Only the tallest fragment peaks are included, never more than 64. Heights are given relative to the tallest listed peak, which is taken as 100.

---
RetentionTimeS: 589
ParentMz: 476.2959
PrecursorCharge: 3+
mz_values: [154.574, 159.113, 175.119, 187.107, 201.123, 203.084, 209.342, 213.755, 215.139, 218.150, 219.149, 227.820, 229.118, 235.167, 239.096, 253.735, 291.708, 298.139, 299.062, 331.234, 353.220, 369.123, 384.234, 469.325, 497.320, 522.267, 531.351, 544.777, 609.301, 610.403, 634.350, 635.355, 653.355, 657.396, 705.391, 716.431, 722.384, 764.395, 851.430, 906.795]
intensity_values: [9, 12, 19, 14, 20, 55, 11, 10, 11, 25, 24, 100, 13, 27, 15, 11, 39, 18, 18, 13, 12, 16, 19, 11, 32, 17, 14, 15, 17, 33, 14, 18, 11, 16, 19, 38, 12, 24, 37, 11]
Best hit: INRLITGGATVLAK, probability 0.99
Modifications: none | Formula: C63H115N19O18 | Explained intensity: 26% | Backbone bonds with an ion: 8 of 13 | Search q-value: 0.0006 | Order not fixed by the main ion series: N2-R3, G7-A9, T10-V11, A13-K14
Annotation:
mz,ion
201.123,y2-17
218.150,y2
331.234,y3
384.234,b3
469.325,a4
497.320,b4
531.351,y5
610.403,b5
657.396,y13^2
716.431,y8

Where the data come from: Protease for the digest: trypsin. The instrument used was Orbitrap Exploris 240.